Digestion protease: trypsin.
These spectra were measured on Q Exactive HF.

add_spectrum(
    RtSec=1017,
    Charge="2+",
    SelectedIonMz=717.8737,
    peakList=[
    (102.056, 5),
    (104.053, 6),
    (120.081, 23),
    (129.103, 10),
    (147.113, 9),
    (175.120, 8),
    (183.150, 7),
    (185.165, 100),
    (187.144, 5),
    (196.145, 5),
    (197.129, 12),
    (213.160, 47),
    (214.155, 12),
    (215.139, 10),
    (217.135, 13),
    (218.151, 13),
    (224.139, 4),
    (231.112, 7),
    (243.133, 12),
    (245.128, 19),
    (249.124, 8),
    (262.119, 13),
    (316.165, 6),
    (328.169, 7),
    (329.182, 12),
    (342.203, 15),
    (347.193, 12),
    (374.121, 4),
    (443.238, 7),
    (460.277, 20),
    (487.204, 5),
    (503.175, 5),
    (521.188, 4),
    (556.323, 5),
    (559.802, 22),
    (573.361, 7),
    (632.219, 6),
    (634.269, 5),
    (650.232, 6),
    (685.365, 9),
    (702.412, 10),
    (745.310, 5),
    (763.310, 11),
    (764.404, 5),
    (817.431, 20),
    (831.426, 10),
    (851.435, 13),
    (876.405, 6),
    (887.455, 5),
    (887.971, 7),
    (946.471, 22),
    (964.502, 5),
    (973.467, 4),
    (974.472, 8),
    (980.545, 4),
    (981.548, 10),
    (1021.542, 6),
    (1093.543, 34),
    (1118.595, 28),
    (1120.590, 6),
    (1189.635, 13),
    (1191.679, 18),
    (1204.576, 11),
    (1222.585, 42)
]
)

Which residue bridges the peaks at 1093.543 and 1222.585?
The distance between the peaks is 129.042, which fits the residue mass of glutamate (E), 129.043.

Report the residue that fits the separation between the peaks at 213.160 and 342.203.
With a residue mass of 129.043, glutamate (E) matches the gap of 129.043.

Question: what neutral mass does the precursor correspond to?
1433.733 Da; that is (m/z − 1.00728) times 2.

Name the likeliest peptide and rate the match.
VIEFEDEIIEAK
Certainty: 0.99
Close rivals: n/a

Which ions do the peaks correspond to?
  102.056 immonium E
  120.081 immonium F
  129.103 y(1)-H2O
  147.113 y(1)
  185.165 a(2)
  213.160 b(2)
  215.139 int IE-CO
  218.151 y(2)
  243.133 int IE
  329.182 y(3)-H2O
  342.203 b(3)
  347.193 y(3)
  374.121 int EDE
  460.277 y(4)
  487.204 int EDEI
  521.188 int EFED
  573.361 y(5)
  817.431 y(7)
  946.471 y(8)
  1093.543 y(9)
  1204.576 y(10)-H2O
  1222.585 y(10)

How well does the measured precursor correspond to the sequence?
The m/z should be 717.8718 in theory, so the error is +2.7 ppm.

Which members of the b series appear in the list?
b2 and b3.

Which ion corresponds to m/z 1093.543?
For m/z 1093.543, the assignment is y(9): the last 9 residues (FEDEIIEAK), charge 1+.